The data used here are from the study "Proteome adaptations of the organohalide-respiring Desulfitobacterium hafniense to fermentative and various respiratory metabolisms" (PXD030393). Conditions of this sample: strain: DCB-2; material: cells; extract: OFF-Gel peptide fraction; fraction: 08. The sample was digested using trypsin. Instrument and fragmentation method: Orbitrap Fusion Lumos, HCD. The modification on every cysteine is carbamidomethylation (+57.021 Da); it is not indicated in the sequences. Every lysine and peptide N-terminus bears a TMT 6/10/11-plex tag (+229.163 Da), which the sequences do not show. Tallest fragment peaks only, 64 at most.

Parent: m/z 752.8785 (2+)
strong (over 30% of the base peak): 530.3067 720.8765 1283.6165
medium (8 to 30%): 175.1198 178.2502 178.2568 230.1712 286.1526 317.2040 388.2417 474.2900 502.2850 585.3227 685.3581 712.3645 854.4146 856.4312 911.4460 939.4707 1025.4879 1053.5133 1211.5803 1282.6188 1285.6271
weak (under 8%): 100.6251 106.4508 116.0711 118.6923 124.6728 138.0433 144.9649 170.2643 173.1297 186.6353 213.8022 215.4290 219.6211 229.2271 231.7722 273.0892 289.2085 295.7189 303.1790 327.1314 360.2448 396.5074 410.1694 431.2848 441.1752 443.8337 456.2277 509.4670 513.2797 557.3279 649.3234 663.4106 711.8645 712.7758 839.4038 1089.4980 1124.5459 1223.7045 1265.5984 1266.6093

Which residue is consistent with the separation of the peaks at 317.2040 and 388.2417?
gap=71.0377; residue=alanine (A); residue mass=71.0371

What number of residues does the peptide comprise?
11 amino acid residues.

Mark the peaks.
175.1198 y1; 303.1790 y2; 530.3067 y4; 856.4312 y7; 317.2040 b1; 388.2417 b2; 502.2850 b3; 649.3234 b4; 1089.4980 b8; 286.1526 y2-NH3; 513.2797 y4-NH3; 839.4038 y7-NH3; 939.4707 y8-CH4SO; 1053.5133 y9-CH4SO; 1124.5459 y10-CH4SO; 585.3227 b4-CH4SO; 911.4460 b7-CH4SO; 1025.4879 b8-CH4SO; 289.2085 a1; 360.2448 a2; 474.2900 a3; 720.8765 prec-CH4SO++; 327.1314 int PND; 441.1752 int PNDN; 230.1712 whole tag

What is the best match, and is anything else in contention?
SANM[Oxidation]PNDNIQR (almost certain, 99%)

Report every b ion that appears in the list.
b1, b2, b3, b4 and b8.

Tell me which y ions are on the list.
y1, y2, y4 and y7.